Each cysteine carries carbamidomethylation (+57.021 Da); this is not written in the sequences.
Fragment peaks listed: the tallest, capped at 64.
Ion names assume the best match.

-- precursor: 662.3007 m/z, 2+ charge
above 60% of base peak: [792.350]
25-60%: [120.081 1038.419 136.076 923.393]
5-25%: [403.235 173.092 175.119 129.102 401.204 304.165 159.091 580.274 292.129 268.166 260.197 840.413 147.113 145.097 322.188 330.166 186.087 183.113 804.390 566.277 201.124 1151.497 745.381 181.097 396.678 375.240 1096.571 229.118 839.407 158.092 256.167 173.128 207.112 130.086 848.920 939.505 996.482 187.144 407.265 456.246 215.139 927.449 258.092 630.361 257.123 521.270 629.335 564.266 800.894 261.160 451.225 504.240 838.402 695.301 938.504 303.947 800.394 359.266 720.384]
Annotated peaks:
175.119	y1
322.188	y2
451.225	y3
580.274	y4
695.301	y5
792.350	y6
396.678	y6++
923.393	y7
1038.419	y8
1151.497	y9
173.092	b2
401.204	b4
158.092	y1-NH3
268.166	b3-H2O
145.097	a2
187.144	int TL-CO
201.124	int LD-CO
215.139	int TL
229.118	int LD
330.166	int TLD
120.081	F immonium
Peptide call: ATLDMPDEEFR
Probability correct: 0.99
Other possibilities: none in contention
PTMs: none; Theoretical neutral mass: 1322.5813 Da; Mass error: +4.2 ppm; Matched intensity: 48%; Neutral mass: 1322.587 Da; Order taken from the database: A1-T2

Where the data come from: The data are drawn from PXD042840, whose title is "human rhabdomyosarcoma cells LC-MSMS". The sample material stems from Homo sapiens. Sample details: strain: RD cell line; EV-A71 strain H; material: cells; medium: DMEM with 2% FBS; treatment: EV-A71 infection + vehicle (PBS); dose: MOI 0.01; time: 24 h. Digestion: trypsin. Precursors were fragmented using HCD; instrument: Q Exactive HF.